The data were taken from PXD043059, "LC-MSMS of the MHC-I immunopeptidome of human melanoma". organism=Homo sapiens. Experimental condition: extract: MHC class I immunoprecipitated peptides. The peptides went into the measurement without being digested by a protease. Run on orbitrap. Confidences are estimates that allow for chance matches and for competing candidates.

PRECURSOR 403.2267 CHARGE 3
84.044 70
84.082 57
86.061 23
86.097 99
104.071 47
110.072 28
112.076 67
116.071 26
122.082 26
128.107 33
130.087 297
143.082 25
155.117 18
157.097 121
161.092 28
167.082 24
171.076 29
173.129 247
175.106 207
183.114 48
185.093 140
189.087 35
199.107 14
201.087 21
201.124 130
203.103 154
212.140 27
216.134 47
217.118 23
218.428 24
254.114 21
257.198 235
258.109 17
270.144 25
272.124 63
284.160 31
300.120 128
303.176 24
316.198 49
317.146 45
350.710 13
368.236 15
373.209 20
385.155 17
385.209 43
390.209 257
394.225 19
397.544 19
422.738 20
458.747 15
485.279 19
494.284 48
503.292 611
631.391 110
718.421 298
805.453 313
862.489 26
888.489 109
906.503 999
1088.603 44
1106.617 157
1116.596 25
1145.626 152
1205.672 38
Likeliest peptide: TTVTSSKISQR
Match confidence: 99%
Modifications: none
Elemental formula: C49H90N16O19
Theoretical neutral mass: 1206.6568 Da
Share of listed intensity explained: 72%
Cleavages seen: 9 of 10
From protein: Polyhomeotic-like protein 3 (PHC3, Q8NDX5)
Protein positions: 250-260
Matched peaks: y2+ (303.176) | y3+ (390.209) | y4+ (503.292) | y5+ (631.391) | y5++ (316.198) | y6+ (718.421) | y7+ (805.453) | y8+ (906.503) | y10+ (1106.617) | b2+ (203.103) | y4-H2O+ (485.279) | y6-H2O++ (350.710) | y7-H2O++ (394.225) | y8-H2O+ (888.489) | y9-H2O++ (494.284) | y10-H2O+ (1088.603) | b2-H2O+ (185.093) | b3-H2O+ (284.160) | b4-H2O+ (385.209) | a2+ (175.106) | int. TS-CO (161.092) | int. TS-H2O (171.076) | int. TV-CO (173.129) | int. TV-H2O (183.114) | int. TS (189.087) | int. TV (201.124) | int. SK (216.134) | Imm-Q-NH3 (84.044) | Imm-K-NH3 (84.082) | Imm-L/I (86.097)